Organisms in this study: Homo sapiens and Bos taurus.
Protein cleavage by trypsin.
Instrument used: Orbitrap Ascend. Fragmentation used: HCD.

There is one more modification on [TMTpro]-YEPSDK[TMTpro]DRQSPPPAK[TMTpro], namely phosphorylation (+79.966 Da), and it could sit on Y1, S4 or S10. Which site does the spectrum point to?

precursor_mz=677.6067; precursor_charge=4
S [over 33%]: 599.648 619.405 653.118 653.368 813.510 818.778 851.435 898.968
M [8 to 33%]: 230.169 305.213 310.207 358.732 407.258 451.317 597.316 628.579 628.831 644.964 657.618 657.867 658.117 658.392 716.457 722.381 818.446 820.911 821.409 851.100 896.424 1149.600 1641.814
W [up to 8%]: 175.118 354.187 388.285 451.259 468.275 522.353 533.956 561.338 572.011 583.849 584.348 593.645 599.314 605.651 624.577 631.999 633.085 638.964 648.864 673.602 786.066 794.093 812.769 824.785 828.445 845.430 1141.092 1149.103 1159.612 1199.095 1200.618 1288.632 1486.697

The position is S10, as in [TMTpro]-YEPSDK[TMTpro]DRQS[Phospho]PPPAK[TMTpro]. S10 fits b8^3+ at 533.956, b7^2+ at 722.381 and b5 at 896.424; the alternative, S4, fails to. S10 accounts for b2 at 597.316, b7^2+ at 722.381 and b5 at 896.424, which Y1 cannot do.

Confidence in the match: 0.99
Peak annotations: p-H3PO4^4+ isotope 653.37, p-H3PO4^4+ 653.12, y5 813.51, b10-H3PO4^2+ 898.97, y3 619.41, y4 716.46, y5^2+ 407.26, y4^2+ 358.73, y1 451.32, b2 597.32, b5 896.42, cleaved tag 305.21, b7^2+ 722.38, y3^2+ 310.21, b1 468.28, y2 522.35, b8^3+ 533.96, y8-H3PO4^2+ isotope 584.35, y8-H3PO4^2+ 583.85